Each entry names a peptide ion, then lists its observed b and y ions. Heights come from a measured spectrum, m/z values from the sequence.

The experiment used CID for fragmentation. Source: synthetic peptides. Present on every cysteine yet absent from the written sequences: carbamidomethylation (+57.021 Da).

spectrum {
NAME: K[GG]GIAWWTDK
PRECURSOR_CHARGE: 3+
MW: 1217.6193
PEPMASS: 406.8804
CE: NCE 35
"Peak m/z","Relative","ion"
"131.574","1","y2++"
"147.113","3","y1"
"207.129","2","b3++"
"242.648","8","b4++"
"262.140","5","y2"
"275.137","38","y4++"
"300.167","11","b2"
"335.687","100","b5++"
"363.187","58","y3"
"368.177","49","y5++"
"413.251","24","b3"
"428.727","53","b6++"
"460.237","3","y7++"
"479.251","11","b7++"
"484.288","40","b4"
"536.764","17","b8++"
"549.267","74","y4"
"670.367","19","b5"
"735.346","15","y5"
"806.383","7","y6"
}

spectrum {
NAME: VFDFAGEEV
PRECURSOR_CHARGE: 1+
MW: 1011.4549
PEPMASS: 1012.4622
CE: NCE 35
"Peak m/z","Relative","ion"
"362.171","2","b3"
"433.193","4","y4"
"504.230","9","y5"
"509.239","2","b4"
"580.277","19","b5"
"637.298","8","b6"
"651.298","10","y6"
"766.341","69","b7"
"895.383","100","b8"
"913.394","9","y8"
}

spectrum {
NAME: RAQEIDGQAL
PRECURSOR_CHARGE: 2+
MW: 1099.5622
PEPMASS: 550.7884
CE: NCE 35
"Peak m/z","Relative","ion"
"203.139","9","y2"
"356.204","3","b3"
"357.182","3","b6++"
"385.693","2","b7++"
"388.219","3","y4"
"449.723","13","b8++"
"485.247","100","b4"
"503.246","10","y5"
"598.331","16","b5"
"616.330","2","y6"
"713.358","8","b6"
"745.373","2","y7"
"770.379","2","b7"
"898.438","28","b8"
"969.475","7","b9"
}

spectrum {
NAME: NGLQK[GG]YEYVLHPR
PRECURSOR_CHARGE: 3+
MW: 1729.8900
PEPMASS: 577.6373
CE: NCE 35
"Peak m/z","Relative","ion"
"172.072","1","b2"
"175.119","5","y1"
"205.119","8","y3++"
"261.661","11","y4++"
"272.172","36","y2"
"285.156","31","b3"
"311.195","9","y5++"
"328.180","3","b5++"
"392.727","34","y6++"
"409.231","76","y3"
"409.711","15","b6++"
"413.214","11","b4"
"457.248","15","y7++"
"474.233","8","b7++"
"522.315","100","y4"
"538.780","47","y8++"
"555.764","34","b8++"
"605.299","12","b9++"
"621.383","30","y5"
"655.352","11","b5"
"659.849","36","y9++"
"661.841","5","b10++"
"723.878","50","y10++"
"730.370","24","b11++"
"778.896","3","b12++"
"780.420","43","y11++"
"784.446","30","y6"
"808.931","26","y12++"
"818.416","6","b6"
"913.489","14","y7"
"947.458","10","b7"
"1076.552","1","y8"
"1110.521","6","b8"
"1209.590","5","b9"
"1322.674","4","b10"
}

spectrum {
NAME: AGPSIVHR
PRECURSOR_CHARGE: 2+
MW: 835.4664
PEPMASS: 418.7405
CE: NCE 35
"Peak m/z","Relative","ion"
"175.119","8","y1"
"312.178","9","y2"
"313.151","2","b4"
"354.711","100","y6++"
"383.222","20","y7++"
"411.246","25","y3"
"426.235","1","b5"
"524.330","11","y4"
"525.303","5","b6"
"611.362","7","y5"
"662.362","5","b7"
"708.415","3","y6"
}

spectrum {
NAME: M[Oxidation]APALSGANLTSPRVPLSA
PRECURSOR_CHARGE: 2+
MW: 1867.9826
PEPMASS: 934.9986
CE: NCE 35
"Peak m/z","Relative","ion"
"387.170","10","b4"
"486.292","1","y5"
"500.254","4","b5"
"587.286","2","b6"
"642.393","1","y6"
"644.307","1","b7"
"715.344","3","b8"
"739.446","40","y7"
"741.917","4","y15++"
"790.417","1","b16++"
"826.478","100","y8"
"829.387","4","b9"
"846.959","12","b17++"
"861.481","1","y18++"
"890.475","11","b18++"
"927.526","5","y9"
"942.471","1","b10"
"1040.610","6","y10"
"1043.519","9","b11"
"1130.551","12","b12"
"1154.653","8","y11"
"1225.690","3","y12"
"1282.711","13","y13"
"1369.743","16","y14"
"1383.705","1","b14"
"1482.773","22","b15"
"1650.917","3","y17"
}

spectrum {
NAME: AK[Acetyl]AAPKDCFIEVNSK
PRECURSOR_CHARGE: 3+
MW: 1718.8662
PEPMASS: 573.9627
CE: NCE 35
"Peak m/z","Relative","ion"
"242.150","12","b2"
"313.187","8","b3"
"345.195","1","y6++"
"348.188","1","y3"
"384.224","4","b4"
"442.718","2","b8++"
"447.256","3","y4"
"516.253","3","b9++"
"556.258","2","y9++"
"637.316","1","b11++"
"668.832","16","y11++"
"689.383","7","y6"
"704.350","23","y12++"
"739.869","100","y13++"
"836.451","2","y7"
"884.429","2","b8"
"1031.498","2","b9"
}

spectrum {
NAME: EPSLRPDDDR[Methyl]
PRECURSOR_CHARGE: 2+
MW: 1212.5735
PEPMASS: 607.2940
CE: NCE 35
"Peak m/z","Relative","ion"
"189.135","10","y1"
"304.162","48","y2"
"419.188","9","y3"
"494.246","6","y8++"
"534.215","5","y4"
"542.773","100","y9++"
"583.320","2","b5"
"631.268","5","y5"
"795.400","9","b7"
"910.427","47","b8"
"1025.453","10","b9"
}

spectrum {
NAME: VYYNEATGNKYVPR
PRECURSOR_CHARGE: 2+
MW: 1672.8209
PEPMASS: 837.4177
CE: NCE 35
"Peak m/z","Relative","ion"
"263.139","4","b2"
"272.172","25","y2"
"371.240","16","y3"
"426.202","2","b3"
"467.759","1","y8++"
"503.277","3","y9++"
"534.303","30","y4"
"540.245","1","b4"
"567.799","5","y10++"
"570.770","4","b10++"
"624.820","29","y11++"
"652.301","3","b11++"
"662.398","17","y5"
"669.288","9","b5"
"706.352","100","y12++"
"740.325","3","b6"
"776.441","12","y6"
"787.884","34","y13++"
"833.463","3","y7"
"898.394","2","b8"
"934.510","57","y8"
"1005.548","61","y9"
"1012.437","3","b9"
"1134.590","19","y10"
"1140.532","6","b10"
"1248.633","16","y11"
"1303.595","13","b11"
"1402.664","26","b12"
"1411.696","10","y12"
"1499.717","2","b13"
}